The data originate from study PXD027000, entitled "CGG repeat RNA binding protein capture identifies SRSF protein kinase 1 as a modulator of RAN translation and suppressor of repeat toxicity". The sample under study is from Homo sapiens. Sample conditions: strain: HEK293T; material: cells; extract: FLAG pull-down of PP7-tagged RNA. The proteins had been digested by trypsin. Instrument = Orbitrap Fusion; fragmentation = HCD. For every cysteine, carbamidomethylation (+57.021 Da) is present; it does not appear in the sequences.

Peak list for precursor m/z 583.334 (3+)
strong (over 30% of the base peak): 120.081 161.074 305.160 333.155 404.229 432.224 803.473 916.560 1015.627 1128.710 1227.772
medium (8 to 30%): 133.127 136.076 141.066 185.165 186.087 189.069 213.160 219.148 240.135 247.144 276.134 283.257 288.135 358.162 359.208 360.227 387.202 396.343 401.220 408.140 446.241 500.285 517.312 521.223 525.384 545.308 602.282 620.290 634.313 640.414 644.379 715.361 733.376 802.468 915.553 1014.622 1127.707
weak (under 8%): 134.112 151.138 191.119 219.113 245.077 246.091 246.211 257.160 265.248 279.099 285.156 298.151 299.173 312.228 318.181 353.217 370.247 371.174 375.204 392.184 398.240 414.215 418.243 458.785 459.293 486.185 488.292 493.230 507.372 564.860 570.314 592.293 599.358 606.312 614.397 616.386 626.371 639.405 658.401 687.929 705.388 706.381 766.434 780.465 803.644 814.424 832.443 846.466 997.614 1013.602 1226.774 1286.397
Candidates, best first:
* GMGGAFVLVLYDEIK[Label:2H(4)]K[Label:2H(4)] [possible]
* GMGGAFVLVLYDELK[Label:2H(4)]K[Label:2H(4)] [possible]
These differ only by I and L, which have the same mass.
Neutral mass: 1746.980 Da
Assigned peaks, assuming the first:
| m/z | ion |
|---|---|
| 151.14 | y1 +K[Label:2H(4)] |
| 283.26 | y2 +K[Label:2H(4)] |
| 396.34 | y3 +I |
| 525.38 | y4 +E |
| 640.41 | y5 +D |
| 803.47 | y6 +Y |
| 916.56 | y7 +L |
| 458.79 | y7++ |
| 1015.63 | y8 +V |
| 1128.71 | y9 +L |
| 564.86 | y9++ |
| 1227.77 | y10 +V |
| 614.40 | y10++ |
| 687.93 | y11++ +F |
| 780.47 | y14++ +GGA |
| 189.07 | b2 +GM |
| 246.09 | b3 +G |
| 521.22 | b6 +GAF |
| 620.29 | b7 +V |
| 733.38 | b8 +L |
| 832.44 | b9 +V |
| 133.13 | y1-H2O |
| 134.11 | y1-NH3 |
| 265.25 | y2-H2O |
| 507.37 | y4-H2O |
| 997.61 | y8-H2O |
| 602.28 | b7-H2O |
| 715.36 | b8-H2O |
| 814.42 | b9-H2O |
| 161.07 | a2 |
| 592.29 | a7 |
| 185.17 | int. VL-CO |
| 186.09 | int. GGA |
| 191.12 | int. AF-CO |
| 213.16 | int. VL |
| 219.11 | int. AF |
| 219.15 | int. FV-CO |
| 245.08 | int. DE |
| 246.21 | int. IK[Label:2H(4)] |
| 247.14 | int. FV |
| 276.13 | int. GAF |
| 279.10 | int. YD |
| 312.23 | int. VLV |
| 318.18 | int. AFV |
| 333.16 | int. GGAF |
| 358.16 | int. DEI |
| 360.23 | int. FVL |
| 375.20 | int. GAFV |
| 392.18 | int. LYD |
| 408.14 | int. YDE |
| 120.08 | immonium F |
| 136.08 | immonium Y |